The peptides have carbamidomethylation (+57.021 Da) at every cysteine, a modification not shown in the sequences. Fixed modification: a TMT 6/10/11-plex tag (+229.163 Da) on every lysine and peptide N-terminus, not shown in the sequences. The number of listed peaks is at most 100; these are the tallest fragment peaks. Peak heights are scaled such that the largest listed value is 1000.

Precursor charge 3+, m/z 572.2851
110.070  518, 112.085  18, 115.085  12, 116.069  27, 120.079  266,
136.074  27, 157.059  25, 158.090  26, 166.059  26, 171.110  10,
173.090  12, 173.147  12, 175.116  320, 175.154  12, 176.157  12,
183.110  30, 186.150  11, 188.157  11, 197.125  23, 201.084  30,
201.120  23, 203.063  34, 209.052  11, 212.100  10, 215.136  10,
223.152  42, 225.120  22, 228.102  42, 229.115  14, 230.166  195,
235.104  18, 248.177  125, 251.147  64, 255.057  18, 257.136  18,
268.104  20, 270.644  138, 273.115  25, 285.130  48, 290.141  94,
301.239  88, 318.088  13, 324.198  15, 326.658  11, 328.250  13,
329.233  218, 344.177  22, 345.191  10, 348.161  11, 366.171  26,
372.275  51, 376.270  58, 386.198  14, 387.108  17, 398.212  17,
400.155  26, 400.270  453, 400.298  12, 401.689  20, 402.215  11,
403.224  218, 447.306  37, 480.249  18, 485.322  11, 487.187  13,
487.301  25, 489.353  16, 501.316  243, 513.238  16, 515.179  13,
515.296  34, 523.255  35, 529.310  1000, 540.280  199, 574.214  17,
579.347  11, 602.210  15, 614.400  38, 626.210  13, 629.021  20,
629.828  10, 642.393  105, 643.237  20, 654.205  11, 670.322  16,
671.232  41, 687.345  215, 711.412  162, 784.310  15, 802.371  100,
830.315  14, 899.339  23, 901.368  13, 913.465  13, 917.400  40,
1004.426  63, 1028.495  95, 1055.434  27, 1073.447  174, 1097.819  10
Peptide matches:
#1 VAELS(-18.01)SDDFHLDR - 0.90
Theoretical neutral mass: 1713.8525 Da
Mass error: -11.1 ppm
Bonds covered: 12 of 12
Taxon: Mus musculus
Stretches of unproven order: none
Annotation:
immonium H	110.070
immonium R-NH3	112.085
immonium F	120.079
internal-S(-18.01)S	157.059
y1-NH3	158.090
internal-AE-CO	173.090
y1	175.116
internal-LS(-18.01)	183.110
internal-AE	201.084
internal-LD-CO	201.120
internal-SD	203.063
internal-HL-CO	223.152
internal-LD	229.115
whole tag	230.166
internal-HL	251.147
internal-FH-CO	257.136
y4 2+	270.644
y2-NH3	273.115
internal-FH	285.130
y2	290.141
a1	301.239
internal-SDD	318.088
b1	329.233
y5 2+	344.177
internal-HLD	366.171
a2	372.275
y3-NH3	386.198
internal-S(-18.01)SDD	387.108
internal-FHL	398.212
internal-DFH	400.155
b2	400.270
y6 2+	401.689
y3	403.224
a3	501.316
internal-DFHL	513.238
internal-DDFH	515.179
y4-NH3	523.255
b3	529.310
y4	540.280
a4	614.400
b4	642.393
y5-NH3	670.322
y5	687.345
b5	711.412
y6	802.371
b7	913.465
y7	917.400
y8	1004.426
b8	1028.495
y9-H2O	1055.434
y9	1073.447

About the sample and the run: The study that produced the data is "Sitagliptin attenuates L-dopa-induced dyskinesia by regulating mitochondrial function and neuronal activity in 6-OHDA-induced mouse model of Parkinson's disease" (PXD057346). Sample organism: Mus musculus. Experimental condition: run type: fraction series; material: striatum; mixed conditions: vehicle + L-dopa and sitagliptin + L-dopa; fraction: fraction 09. Proteolytic enzyme: trypsin. Mass spectrometer: Orbitrap Exploris 240. Fragmentation method: HCD.